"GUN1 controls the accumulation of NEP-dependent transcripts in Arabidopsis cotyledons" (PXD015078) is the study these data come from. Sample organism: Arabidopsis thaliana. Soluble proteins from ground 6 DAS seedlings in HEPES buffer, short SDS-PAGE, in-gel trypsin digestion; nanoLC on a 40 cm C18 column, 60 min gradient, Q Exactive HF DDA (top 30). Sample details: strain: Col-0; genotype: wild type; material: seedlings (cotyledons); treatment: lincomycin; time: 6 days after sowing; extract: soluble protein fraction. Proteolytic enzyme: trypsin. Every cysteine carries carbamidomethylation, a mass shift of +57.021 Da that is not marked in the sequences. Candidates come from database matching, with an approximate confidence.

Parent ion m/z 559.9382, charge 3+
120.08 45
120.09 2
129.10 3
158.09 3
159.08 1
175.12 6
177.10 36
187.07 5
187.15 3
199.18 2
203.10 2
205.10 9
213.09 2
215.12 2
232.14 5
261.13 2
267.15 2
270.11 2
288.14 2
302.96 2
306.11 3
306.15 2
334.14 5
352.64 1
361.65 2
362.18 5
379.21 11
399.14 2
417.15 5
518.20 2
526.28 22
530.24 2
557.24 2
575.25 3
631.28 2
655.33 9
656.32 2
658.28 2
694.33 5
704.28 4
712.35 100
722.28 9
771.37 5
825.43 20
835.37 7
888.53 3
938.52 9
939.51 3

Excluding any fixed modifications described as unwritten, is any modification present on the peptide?
Yes. Present: oxidation on M7.

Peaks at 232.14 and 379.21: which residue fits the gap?
Observed difference: 147.07. Matching residue: phenylalanine (F). Residue mass: 147.07.

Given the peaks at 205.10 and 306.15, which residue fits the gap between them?
Taking the difference yields 101.05, in agreement with threonine (T), residue mass 101.05.

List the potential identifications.
1. GFTEGTM(ox)LIGEFFGR | 99%

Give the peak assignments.
Imm-F	120.08
y1-NH3	158.09
internal-GT	159.08
y1	175.12
a2	177.10
internal-EG	187.07
b2	205.10
y2-NH3	215.12
y2	232.14
internal-M(ox)L	261.13
b3-H2O	288.14
internal-GTM(ox)	306.11
b3	306.15
internal-GEF	334.14
y3-NH3	362.18
y3	379.21
y4	526.28
b6-H2O	575.25
y5	655.33
y6-H2O	694.33
y6	712.35
b7-H2O	722.28
y7	825.43
b8-H2O	835.37
y8	938.52

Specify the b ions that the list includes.
b2 and b3.